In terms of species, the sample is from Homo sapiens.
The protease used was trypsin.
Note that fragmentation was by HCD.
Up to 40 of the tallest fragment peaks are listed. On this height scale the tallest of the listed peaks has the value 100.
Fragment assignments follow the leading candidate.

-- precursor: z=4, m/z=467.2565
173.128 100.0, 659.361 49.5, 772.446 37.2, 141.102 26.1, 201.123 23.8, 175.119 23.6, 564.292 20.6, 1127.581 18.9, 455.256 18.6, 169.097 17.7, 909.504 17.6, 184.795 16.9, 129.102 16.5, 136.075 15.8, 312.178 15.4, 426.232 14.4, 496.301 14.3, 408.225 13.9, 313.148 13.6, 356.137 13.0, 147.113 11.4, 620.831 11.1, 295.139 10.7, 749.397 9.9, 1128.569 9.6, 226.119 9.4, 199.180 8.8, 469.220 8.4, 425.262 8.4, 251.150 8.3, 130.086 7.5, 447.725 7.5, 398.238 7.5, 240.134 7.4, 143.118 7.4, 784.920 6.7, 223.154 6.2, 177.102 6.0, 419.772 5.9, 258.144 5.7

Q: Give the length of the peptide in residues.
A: Length: 17 residues.

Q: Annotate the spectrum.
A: 175.119 = y1 +R; 312.178 = y2 +H; 425.262 = y3 +L; 496.301 = y4 +A; 659.361 = y5 +Y; 772.446 = y6 +I; 909.504 = y7 +H; 455.256 = y7++; 1127.581 = y9 +SM; 564.292 = y9++; 620.831 = y10++ +I; 749.397 = y13++ +GSL; 784.920 = y14++ +A; 201.123 = b2 +SL; 426.232 = b5 +PAG; 408.225 = b5-H2O; 173.128 = a2; 398.238 = a5; 141.102 = internal PA-CO; 169.097 = internal PA; 223.154 = internal HI-CO; 226.119 = internal PAG; 240.134 = internal GSL-H2O; 251.150 = internal HI; 258.144 = internal GSL; 313.148 = internal PAGS; 356.137 = internal SMH; 469.220 = internal ISMH; 136.075 = Y immonium

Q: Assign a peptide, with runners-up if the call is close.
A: SLPAGSLISMHIYALHR
Probability: 99%